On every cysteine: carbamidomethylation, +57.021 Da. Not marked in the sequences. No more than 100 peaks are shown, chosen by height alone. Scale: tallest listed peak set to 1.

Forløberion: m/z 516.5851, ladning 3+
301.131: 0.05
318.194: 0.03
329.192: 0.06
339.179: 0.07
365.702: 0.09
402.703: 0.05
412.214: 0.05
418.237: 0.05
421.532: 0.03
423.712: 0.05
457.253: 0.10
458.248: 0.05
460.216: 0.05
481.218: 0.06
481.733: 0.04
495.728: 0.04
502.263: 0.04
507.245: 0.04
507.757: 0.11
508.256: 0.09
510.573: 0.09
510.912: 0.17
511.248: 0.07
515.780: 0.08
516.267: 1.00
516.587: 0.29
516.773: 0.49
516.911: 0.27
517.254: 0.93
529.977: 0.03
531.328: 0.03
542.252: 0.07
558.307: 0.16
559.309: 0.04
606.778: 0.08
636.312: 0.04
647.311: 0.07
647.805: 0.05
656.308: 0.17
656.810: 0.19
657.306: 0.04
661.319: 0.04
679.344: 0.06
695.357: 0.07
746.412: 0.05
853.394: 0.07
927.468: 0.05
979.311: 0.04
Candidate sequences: {"HVVEMEGAHTGAPGR": "secure"}
PTMs: none
Elemental formula: C64H102N22O21S
Theoretical neutral mass: 1546.7311 Da
Mass error: +1.6 ppm
Intensity explained: 34%
Measured neutral mass: 1546.733 Da
Order not fixed by the main ion series: H1-V2, M5-E6, G7-A8, G11-A12, P13-R15
Fragment assignments: [(329.192, "y3"), (457.253, "y5"), (558.307, "y6"), (695.357, "y7"), (412.214, "y9++"), (542.252, "y11++"), (606.778, "y12++"), (656.308, "y13++"), (853.394, "b8"), (495.728, "b9++"), (339.179, "y7-H2O++"), (647.311, "y13-H2O++"), (647.805, "y13-NH3++"), (318.194, "b3-H2O"), (510.573, "precursor-H2O+++"), (510.912, "precursor-NH3+++"), (516.587, "precursor+++"), (511.248, "precursor-NH3+++ M+1"), (559.309, "y6 M+1"), (656.810, "y13++ M+1"), (657.306, "y13++ M+2")]

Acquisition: The biological source of the sample is Myxococcus xanthus DK 1622. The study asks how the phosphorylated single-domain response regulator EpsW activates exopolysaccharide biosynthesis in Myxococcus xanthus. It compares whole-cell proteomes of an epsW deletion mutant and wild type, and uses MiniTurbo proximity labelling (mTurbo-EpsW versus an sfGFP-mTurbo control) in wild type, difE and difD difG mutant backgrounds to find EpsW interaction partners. Conditions of this sample: strain: DK1622 background; material: cells. The protease here was trypsin. Precursors were fragmented using HCD; instrument: Orbitrap Exploris 480.